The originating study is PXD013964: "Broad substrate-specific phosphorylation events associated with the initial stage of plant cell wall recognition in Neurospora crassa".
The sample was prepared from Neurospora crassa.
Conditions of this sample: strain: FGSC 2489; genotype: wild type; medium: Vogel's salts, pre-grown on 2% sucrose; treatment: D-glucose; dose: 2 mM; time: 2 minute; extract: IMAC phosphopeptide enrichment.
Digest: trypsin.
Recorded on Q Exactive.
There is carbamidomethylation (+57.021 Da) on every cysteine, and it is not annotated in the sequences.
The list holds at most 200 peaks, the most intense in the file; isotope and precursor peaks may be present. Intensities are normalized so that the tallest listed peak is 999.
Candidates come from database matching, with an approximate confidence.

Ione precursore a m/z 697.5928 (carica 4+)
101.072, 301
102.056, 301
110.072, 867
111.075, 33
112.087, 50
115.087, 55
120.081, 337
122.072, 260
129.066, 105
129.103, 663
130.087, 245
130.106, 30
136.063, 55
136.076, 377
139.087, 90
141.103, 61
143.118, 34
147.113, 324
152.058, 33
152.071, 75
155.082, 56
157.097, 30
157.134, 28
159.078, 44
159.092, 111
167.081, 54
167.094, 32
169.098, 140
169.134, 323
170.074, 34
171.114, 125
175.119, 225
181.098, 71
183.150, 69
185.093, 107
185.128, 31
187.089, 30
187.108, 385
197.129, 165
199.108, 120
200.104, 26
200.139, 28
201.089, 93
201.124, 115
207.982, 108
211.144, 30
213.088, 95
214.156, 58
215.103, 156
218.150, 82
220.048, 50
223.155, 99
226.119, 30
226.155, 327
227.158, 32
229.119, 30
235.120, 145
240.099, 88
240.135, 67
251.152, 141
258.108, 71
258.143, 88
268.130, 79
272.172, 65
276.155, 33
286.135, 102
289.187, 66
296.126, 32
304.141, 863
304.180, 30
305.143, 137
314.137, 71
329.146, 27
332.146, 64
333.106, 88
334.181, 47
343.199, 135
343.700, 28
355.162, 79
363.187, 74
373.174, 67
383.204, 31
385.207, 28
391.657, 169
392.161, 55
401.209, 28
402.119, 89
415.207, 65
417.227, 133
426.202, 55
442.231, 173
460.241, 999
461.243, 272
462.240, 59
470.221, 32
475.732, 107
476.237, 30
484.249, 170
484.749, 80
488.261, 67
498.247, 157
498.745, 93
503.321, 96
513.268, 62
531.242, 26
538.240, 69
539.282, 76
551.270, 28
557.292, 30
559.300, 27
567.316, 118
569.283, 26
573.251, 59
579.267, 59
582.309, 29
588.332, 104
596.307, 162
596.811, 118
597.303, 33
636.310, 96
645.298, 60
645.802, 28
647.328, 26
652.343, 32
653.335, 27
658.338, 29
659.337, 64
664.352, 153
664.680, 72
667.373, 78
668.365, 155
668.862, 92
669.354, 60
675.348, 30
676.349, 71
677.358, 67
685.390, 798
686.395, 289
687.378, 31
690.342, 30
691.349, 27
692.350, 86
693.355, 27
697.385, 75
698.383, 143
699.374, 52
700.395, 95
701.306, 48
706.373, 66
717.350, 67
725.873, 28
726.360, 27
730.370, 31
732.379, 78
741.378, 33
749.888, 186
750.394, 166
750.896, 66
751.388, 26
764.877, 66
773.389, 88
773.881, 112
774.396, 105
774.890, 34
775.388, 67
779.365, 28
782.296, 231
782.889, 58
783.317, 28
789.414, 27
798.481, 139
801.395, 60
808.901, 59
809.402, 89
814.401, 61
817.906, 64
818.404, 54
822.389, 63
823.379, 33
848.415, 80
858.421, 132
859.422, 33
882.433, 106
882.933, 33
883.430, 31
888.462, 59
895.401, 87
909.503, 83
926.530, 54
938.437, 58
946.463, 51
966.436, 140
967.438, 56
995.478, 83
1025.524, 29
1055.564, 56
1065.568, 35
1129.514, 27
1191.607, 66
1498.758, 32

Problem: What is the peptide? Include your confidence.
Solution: S[Phospho]PHLAAQNGHPVPTSSAEQLPKPSEK (99%)

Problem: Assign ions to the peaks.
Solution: 147.113: y1 | 276.155: y2 | 363.187: y3 | 460.241: y4 | 588.332: y5 | 685.390: y6 | 343.199: y6^2+ | 798.481: y7 | 926.530: y8 | 1055.564: y9 | 1498.758: y14 | 749.888: y14^2+ | 402.119: b3 | 258.108: b4^2+ | 329.146: b6^2+ | 645.298: b12^2+ | 129.103: y1-H2O | 130.087: y1-NH3 | 258.143: y2-H2O | 442.231: y4-H2O | 667.373: y6-H2O | 668.365: y6-NH3 | 909.503: y8-NH3 | 692.350: y13-H2O^2+ | 741.378: y14-NH3^2+ | 167.081: b2-H3PO4 | 304.141: b3-H3PO4 | 417.227: b4-H3PO4 | 488.261: b5-H3PO4 | 559.300: b6-H3PO4 | 801.395: b8-H3PO4 | 401.209: b8-H3PO4^2+ | 858.421: b9-H3PO4 | 995.478: b10-H3PO4 | 498.247: b10-H3PO4^2+ | 1191.607: b12-H3PO4 | 596.307: b12-H3PO4^2+ | 817.906: b17-H3PO4^2+ | 882.433: b18-H3PO4^2+ | 946.463: b19-H3PO4^2+ | 157.097: int PS-CO | 157.134: int LA-CO | 159.078: int SA | 169.134: int PV-CO | 171.114: int PT-CO | 181.098: int PT-H2O | 183.150: int LP-CO | 185.093: int PS | 185.128: int LA | 197.129: int PV | 199.108: int PT | 200.104: int AQ | 201.089: int AE | 211.144: int LP | 223.155: int HL-CO | 226.155: int PK | 235.120: int PH | 251.152: int HL | 296.126: int PSE-H2O | 314.137: int PSE | 373.174: int PTSS | 385.207: int VPTS | 539.282: int PKPSE | 573.251: int PTSSAE | 101.072: Imm-Q | 102.056: Imm-E | 110.072: Imm-H | 111.075: Imm-H isotope | 130.106: y1-H2O isotope | 227.158: int PK isotope | 305.143: b3-H3PO4 isotope | 343.700: y6^2+ isotope | 461.243: y4 isotope | 498.745: b10-H3PO4^2+ isotope | 596.811: b12-H3PO4^2+ isotope | 645.802: b12^2+ isotope | 686.395: y6 isotope | 750.394: y14^2+ isotope | 750.896: y14^2+ 2nd isotope | 818.404: b17-H3PO4^2+ isotope | 859.422: b9-H3PO4 isotope | 882.933: b18-H3PO4^2+ isotope | 883.430: b18-H3PO4^2+ 2nd isotope